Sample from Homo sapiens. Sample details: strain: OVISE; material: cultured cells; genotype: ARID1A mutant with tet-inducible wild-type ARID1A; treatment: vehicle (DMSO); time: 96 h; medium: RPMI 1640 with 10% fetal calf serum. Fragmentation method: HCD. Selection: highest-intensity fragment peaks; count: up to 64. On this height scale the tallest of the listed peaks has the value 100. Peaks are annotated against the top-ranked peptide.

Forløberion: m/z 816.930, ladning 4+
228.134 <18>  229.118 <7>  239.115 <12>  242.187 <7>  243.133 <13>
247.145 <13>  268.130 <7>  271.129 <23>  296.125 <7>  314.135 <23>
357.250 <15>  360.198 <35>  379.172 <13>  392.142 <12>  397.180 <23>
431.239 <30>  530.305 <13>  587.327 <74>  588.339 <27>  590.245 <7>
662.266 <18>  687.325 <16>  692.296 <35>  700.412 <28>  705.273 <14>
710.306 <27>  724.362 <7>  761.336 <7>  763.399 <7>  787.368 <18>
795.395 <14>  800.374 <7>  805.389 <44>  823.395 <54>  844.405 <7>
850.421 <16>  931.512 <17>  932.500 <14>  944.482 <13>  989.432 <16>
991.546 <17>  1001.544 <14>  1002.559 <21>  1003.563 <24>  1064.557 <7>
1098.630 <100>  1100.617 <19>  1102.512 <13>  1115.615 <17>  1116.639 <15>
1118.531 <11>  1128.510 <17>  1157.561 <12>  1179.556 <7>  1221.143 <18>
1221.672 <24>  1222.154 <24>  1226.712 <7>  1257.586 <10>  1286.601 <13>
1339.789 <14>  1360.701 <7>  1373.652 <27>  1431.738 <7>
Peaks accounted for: 360.198: y4; 431.239: y5; 530.305: y6; 587.327: y7; 700.412: y8; 1098.630: y12; 1226.712: y13; 1339.789: y14; 1221.143: y24++; 239.115: b2; 397.180: b4; 710.306: b7; 823.395: b8; 379.172: b4-H2O; 692.296: b7-H2O; 805.389: b8-H2O; 795.395: a8; 228.134: int NI; 242.187: int LK; 296.125: int PES-H2O; 314.135: int PES; 590.245: int PDTFE; 705.273: int PDTFED
Proposed peptide: THSAPESIPDTFEDAVNILKPSTIIGVAGAGR selected as M+1, medium or THSAPESIPDTFEDAVN(deam)ILKPSTIIGVAGAGR, very low
Protein match: NAD-dependent malic enzyme, mitochondrial (ME2, P23368)
Protein positions: 366-397
Measured neutral mass: 3263.691 Da (M+1 peak)